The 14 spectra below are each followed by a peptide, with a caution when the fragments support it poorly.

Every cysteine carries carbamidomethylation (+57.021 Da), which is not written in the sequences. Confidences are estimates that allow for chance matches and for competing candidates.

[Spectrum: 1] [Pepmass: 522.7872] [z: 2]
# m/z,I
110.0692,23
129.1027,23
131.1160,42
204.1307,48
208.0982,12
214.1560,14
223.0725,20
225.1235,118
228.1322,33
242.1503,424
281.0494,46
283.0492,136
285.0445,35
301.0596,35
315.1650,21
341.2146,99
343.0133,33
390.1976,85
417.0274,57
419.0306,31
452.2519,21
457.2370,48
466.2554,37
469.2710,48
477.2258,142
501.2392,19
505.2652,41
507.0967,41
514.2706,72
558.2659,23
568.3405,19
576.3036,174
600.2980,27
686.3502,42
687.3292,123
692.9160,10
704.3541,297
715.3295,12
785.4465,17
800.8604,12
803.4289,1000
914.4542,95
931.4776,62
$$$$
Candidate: INIQAGETAK
How sure: 85%
Intensity explained: 32%; Cleavages seen: 5 of 9
Labelled peaks: 129.1027 y1-H2O; 228.1322 b2; 341.2146 b3; 452.2519 b4-NH3; 457.2370 y9-H2O^2+; 469.2710 b4; 505.2652 y5; 514.2706 precursor-NH3^2+; 576.3036 y6; 686.3502 y7-H2O; 687.3292 y7-NH3; 704.3541 y7; 914.4542 y9-NH3; 931.4776 y9

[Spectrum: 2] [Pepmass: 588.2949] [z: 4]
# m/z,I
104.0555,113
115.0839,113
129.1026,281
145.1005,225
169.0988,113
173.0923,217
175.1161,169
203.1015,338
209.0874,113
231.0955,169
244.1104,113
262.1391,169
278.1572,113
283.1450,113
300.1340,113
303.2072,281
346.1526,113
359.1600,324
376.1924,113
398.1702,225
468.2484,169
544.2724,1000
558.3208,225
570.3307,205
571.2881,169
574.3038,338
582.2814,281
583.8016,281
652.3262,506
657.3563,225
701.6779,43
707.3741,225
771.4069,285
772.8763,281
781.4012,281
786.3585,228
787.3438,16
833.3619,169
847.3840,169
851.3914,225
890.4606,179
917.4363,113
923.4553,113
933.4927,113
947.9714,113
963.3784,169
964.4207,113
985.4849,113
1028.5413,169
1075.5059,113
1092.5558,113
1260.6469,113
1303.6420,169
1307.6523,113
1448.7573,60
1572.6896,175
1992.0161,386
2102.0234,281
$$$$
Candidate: TEQPHTKEEEIKENIPANDK
How sure: 90%
Intensity explained: 37%; Cleavages seen: 8 of 19
Labelled peaks: 129.1026 y1-H2O; 203.1015 a2; 231.0955 b2; 262.1391 y2; 359.1600 b3; 398.1702 internal PAND; 544.2724 y5; 583.8016 precursor-H2O^4+; 657.3563 y6; 771.4069 y7; 947.9714 y16^2+; 1028.5413 y9; 1992.0161 y17; 2102.0234 y18-H2O

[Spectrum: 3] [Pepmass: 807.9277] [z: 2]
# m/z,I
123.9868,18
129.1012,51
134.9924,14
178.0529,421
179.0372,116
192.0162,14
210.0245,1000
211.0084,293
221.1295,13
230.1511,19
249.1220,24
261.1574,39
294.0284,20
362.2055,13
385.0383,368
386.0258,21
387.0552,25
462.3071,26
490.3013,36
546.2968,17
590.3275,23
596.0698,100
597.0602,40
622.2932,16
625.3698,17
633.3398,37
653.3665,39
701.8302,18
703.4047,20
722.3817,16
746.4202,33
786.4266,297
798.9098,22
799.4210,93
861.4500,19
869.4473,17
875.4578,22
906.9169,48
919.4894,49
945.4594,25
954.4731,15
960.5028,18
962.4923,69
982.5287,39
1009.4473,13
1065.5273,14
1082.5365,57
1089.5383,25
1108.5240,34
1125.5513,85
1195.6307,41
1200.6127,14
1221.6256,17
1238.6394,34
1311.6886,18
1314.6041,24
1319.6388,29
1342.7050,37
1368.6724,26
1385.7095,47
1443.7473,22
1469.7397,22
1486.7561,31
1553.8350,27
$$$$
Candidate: IFREDYSITTKGGK
How sure: 25%
Labelled peaks: 129.1012 y1-H2O; 261.1574 b2; 490.3013 y5; 546.2968 b4; 798.9098 precursor-H2O^2+; 799.4210 precursor-NH3^2+; 1108.5240 b9-NH3; 1125.5513 b9

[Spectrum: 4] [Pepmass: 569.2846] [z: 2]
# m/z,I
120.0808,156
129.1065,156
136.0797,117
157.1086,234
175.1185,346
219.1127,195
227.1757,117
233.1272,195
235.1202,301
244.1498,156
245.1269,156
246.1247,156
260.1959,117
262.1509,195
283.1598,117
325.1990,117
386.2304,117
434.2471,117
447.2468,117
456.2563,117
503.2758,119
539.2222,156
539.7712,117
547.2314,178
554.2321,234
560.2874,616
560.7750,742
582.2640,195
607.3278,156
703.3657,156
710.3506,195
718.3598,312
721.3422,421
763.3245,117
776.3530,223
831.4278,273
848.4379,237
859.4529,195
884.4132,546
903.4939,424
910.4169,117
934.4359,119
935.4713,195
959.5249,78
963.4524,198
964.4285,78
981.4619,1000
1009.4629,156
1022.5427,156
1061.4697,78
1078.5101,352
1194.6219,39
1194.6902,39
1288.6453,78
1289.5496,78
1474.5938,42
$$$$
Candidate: RPYWCISR
How sure: 95%
Intensity explained: 41%; Cleavages seen: 6 of 7; Organism: Sus scrofa
Labelled peaks: 157.1086 y1-H2O; 175.1185 y1; 245.1269 y2-NH3; 262.1509 y2; 547.2314 internal WCIS; 560.2874 precursor-H2O^2+; 560.7750 precursor-NH3^2+; 721.3422 y5; 763.3245 b5; 884.4132 y6; 963.4524 b7; 964.4285 y7-NH3; 981.4619 y7

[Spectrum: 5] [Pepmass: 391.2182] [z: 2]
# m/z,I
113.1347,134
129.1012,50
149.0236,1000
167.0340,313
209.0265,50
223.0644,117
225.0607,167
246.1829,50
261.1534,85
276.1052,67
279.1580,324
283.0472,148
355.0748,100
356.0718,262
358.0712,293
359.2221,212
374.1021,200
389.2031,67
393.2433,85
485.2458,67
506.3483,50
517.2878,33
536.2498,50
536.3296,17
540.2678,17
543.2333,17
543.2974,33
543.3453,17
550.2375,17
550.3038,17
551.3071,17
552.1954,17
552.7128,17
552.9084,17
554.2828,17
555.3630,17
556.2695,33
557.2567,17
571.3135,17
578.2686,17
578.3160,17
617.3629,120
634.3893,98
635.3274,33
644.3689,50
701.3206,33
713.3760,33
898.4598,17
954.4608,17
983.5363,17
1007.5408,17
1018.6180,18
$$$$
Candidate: unidentified

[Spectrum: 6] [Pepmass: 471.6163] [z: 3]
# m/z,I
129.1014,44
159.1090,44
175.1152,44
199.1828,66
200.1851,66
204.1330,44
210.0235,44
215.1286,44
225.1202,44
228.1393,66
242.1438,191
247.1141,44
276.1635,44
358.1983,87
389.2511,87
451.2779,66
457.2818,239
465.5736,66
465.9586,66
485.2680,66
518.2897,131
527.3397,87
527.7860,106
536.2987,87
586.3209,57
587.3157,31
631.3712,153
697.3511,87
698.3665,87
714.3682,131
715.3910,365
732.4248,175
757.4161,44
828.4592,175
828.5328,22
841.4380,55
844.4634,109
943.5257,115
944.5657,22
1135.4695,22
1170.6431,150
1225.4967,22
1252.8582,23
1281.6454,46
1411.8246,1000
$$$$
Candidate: unknown

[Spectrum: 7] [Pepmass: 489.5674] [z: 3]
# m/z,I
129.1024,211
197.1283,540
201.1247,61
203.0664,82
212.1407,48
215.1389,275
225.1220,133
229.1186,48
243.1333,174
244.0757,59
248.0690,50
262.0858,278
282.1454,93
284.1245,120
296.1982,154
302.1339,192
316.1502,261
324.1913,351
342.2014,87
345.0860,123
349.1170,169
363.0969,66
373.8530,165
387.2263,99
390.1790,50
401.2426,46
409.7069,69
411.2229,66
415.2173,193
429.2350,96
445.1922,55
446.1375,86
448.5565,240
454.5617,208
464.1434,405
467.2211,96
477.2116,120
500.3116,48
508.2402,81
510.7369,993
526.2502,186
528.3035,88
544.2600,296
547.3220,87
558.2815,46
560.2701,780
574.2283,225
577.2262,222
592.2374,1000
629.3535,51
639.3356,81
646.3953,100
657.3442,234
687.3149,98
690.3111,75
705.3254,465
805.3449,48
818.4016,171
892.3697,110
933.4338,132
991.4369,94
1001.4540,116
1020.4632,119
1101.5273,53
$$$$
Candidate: no confident match

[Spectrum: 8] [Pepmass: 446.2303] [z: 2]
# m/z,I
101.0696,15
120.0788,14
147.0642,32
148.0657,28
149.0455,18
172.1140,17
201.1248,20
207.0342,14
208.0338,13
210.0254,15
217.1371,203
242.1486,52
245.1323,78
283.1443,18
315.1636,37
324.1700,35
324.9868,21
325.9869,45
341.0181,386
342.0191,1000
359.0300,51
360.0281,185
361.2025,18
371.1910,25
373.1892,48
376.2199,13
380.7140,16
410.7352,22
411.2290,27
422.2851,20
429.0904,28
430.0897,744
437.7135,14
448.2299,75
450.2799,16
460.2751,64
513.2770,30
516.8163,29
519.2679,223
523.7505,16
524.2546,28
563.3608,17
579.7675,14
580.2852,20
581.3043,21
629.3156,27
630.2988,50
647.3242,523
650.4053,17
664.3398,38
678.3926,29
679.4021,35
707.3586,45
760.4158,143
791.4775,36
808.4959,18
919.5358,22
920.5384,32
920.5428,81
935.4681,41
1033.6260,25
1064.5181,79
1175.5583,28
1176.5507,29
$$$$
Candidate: MLQASWR
How sure: 85%
Intensity explained: 29%; Cleavages seen: 5 of 6
Labelled peaks: 101.0696 imm. Q; 217.1371 a2; 245.1323 b2; 315.1636 y5-H2O^2+; 324.1700 y5^2+; 361.2025 y2; 373.1892 b3; 380.7140 y6^2+; 437.7135 precursor-NH3^2+; 448.2299 y3; 519.2679 y4; 629.3156 y5-H2O; 630.2988 y5-NH3; 647.3242 y5; 760.4158 y6

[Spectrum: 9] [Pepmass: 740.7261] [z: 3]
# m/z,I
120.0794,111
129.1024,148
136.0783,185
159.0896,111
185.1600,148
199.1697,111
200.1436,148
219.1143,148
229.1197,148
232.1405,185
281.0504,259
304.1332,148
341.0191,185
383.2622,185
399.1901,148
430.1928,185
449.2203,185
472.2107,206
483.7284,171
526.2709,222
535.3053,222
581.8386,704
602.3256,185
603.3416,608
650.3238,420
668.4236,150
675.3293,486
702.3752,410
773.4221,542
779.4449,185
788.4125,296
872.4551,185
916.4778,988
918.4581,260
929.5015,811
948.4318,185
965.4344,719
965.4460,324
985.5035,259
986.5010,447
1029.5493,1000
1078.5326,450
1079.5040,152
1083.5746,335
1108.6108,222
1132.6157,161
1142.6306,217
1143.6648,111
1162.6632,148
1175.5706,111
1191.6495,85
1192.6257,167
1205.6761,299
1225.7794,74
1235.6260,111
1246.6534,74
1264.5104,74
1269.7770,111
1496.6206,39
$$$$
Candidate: unidentified

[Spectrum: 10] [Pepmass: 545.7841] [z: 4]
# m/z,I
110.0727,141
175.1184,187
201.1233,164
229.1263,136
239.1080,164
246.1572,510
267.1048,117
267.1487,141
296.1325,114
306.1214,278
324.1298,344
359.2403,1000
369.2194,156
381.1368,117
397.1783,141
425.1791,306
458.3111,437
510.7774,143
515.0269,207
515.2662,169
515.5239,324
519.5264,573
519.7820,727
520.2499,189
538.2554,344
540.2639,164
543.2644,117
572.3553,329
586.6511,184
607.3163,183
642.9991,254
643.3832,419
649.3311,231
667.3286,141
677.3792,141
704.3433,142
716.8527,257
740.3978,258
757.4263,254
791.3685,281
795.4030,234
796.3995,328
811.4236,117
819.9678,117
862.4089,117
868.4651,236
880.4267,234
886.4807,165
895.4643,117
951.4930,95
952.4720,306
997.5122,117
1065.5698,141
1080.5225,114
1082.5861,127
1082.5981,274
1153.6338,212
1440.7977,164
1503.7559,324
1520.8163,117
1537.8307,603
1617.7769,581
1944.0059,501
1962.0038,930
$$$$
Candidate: not identified

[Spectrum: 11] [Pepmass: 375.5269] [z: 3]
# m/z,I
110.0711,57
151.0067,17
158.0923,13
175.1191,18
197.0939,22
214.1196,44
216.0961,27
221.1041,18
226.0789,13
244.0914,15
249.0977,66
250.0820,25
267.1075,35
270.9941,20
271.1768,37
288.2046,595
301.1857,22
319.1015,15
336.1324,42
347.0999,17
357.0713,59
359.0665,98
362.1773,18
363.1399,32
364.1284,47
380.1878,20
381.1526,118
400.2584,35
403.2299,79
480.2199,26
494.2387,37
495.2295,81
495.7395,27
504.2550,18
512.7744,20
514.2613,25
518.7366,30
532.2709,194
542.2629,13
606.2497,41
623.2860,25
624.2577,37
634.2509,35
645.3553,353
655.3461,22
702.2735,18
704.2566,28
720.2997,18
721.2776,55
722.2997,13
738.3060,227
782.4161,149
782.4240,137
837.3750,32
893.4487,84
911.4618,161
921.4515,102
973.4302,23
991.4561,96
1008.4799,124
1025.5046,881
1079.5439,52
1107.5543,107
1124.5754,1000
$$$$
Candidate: DIHNLEDIR
How sure: 80%
Labelled peaks: 110.0711 imm. H; 158.0923 y1-NH3; 175.1191 y1; 271.1768 y2-NH3; 288.2046 y2; 403.2299 y3; 480.2199 b4; 494.2387 internal HNLE; 514.2613 y4-H2O; 532.2709 y4; 645.3553 y5; 837.3750 b7; 1124.5754 precursor

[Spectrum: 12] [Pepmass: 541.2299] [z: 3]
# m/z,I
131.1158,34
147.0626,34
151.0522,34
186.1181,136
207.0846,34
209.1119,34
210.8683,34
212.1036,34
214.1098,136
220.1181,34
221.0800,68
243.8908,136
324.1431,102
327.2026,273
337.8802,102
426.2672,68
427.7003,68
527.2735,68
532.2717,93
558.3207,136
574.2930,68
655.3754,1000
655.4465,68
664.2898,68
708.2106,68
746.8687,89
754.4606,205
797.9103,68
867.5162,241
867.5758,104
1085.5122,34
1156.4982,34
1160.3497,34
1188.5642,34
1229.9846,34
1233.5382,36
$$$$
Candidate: none found

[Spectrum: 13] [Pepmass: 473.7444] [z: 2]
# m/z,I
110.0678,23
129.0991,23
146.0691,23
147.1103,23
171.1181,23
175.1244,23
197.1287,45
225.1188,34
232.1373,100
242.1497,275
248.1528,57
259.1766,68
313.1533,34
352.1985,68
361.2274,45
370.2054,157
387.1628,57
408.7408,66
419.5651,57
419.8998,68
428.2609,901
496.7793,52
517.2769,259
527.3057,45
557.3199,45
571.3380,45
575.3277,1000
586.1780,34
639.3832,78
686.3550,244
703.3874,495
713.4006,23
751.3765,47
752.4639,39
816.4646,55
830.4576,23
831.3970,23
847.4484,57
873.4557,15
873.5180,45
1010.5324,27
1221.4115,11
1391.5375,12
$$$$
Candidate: no reliable match

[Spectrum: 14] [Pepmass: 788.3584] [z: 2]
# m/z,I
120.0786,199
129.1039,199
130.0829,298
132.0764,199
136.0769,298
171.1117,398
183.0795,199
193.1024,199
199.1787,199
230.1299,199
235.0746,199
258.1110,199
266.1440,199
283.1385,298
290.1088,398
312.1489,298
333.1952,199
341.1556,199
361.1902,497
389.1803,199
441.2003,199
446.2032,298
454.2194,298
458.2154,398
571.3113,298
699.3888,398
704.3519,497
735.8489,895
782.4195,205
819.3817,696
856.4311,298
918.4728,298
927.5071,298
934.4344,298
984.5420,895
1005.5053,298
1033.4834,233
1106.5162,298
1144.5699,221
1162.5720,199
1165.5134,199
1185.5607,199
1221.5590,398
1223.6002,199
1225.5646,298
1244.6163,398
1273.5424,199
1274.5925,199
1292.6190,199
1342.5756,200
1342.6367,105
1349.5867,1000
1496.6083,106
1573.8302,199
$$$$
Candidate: not identified

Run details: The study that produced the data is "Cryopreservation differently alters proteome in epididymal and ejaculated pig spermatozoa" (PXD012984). The sample material stems from Sus scrofa domesticus. The sample: material: spermatozoa. Enzyme: trypsin. Mass spectrometer: TripleTOF 5600.